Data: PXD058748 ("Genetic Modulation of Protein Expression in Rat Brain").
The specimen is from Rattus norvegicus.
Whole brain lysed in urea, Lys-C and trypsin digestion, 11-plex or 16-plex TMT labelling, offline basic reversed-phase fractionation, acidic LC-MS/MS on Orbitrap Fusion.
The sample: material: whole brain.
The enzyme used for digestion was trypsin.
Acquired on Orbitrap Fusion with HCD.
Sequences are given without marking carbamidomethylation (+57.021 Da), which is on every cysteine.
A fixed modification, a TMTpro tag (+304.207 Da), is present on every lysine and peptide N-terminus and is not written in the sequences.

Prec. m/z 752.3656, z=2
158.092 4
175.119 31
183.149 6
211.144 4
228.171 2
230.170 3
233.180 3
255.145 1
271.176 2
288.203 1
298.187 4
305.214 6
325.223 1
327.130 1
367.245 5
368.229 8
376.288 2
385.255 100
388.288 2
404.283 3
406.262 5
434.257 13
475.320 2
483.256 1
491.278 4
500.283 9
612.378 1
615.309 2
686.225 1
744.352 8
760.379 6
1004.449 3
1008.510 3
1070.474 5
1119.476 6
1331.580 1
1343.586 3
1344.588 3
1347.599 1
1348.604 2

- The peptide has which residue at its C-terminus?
  R, that is, arginine.

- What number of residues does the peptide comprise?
  11 amino acid residues.

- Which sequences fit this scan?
  EGPGDEDDPLR - 99%

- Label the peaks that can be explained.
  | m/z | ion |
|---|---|
| 158.092 | y(1)-NH3 |
| 175.119 | y(1) |
| 183.149 | int(PL-CO) |
| 211.144 | int(PL) |
| 271.176 | y(2)-NH3 |
| 288.203 | y(2) |
| 305.214 | intact tag |
| 327.130 | int(GPGD) |
| 367.245 | y(3)-H2O |
| 368.229 | y(3)-NH3 |
| 385.255 | y(3) |
| 406.262 | a(1) |
| 434.257 | b(1) |
| 483.256 | y(4)-NH3 |
| 491.278 | b(2) |
| 500.283 | y(4) |
| 615.309 | y(5) |
| 744.352 | y(6) |
| 760.379 | b(5) |
| 1004.449 | b(7) |
| 1070.474 | y(10) |
| 1119.476 | b(8) |

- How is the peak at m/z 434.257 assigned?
  The peak at m/z 434.257 is assigned to b(1), which represents the first residue (E), charge 1+.

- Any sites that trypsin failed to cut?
  No site was missed.

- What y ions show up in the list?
  y1, y2, y3, y4, y5, y6 and y10.